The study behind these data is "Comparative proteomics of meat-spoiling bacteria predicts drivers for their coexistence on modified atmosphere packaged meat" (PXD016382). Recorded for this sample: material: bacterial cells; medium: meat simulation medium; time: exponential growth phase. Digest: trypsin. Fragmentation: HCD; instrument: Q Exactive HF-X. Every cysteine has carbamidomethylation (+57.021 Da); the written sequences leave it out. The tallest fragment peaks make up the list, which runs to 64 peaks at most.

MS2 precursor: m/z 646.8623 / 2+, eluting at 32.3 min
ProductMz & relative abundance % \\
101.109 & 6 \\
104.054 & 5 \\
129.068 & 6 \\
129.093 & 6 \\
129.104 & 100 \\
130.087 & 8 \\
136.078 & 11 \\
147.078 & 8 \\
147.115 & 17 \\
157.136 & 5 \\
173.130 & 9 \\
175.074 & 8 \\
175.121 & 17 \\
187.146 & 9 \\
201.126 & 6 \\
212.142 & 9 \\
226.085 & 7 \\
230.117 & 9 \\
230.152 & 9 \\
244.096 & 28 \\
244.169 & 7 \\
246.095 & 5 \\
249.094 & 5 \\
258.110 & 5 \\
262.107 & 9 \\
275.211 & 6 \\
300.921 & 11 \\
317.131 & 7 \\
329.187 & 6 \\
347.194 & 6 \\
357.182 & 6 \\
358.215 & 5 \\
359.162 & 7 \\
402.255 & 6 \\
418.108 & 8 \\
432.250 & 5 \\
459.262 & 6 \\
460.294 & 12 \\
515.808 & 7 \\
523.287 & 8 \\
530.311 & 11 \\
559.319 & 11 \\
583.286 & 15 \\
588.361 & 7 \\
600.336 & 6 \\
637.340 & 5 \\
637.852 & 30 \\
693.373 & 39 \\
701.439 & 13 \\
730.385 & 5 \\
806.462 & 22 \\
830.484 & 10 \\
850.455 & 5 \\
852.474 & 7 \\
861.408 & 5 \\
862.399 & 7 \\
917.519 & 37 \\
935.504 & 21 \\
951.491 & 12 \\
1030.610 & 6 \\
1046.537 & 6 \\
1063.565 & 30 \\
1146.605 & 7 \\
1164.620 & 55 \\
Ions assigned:
- y1, 175.12
- y3, 402.26
- y4, 530.31
- y5, 693.37
- y5²⁺, 347.19
- y6, 806.46
- y7, 935.50
- y8, 1063.57
- y9, 1164.62
- b2, 230.15
- b3, 358.22
- b5, 600.34
- y8-NH3, 1046.54
- y8-H2O²⁺, 523.29
- y9-H2O, 1146.61
- b2-H2O, 212.14
- a1, 101.11
- p-H2O²⁺, 637.85
- int(TQE), 359.16
- immonium Y, 136.08
ID: KTQEIYQNIR [0.99]
Formula: C56H93N17O18 | Calculated mass: 1291.6884 Da | Matched intensity: 39% | Bond coverage: 8 of 9 | Protein: Septation ring formation regulator EzrA (ezrA, A0AAW9JUH8) | Position in protein: 145-154 | Organism: Carnobacterium maltaromaticum | Measured neutral mass: 1291.710 Da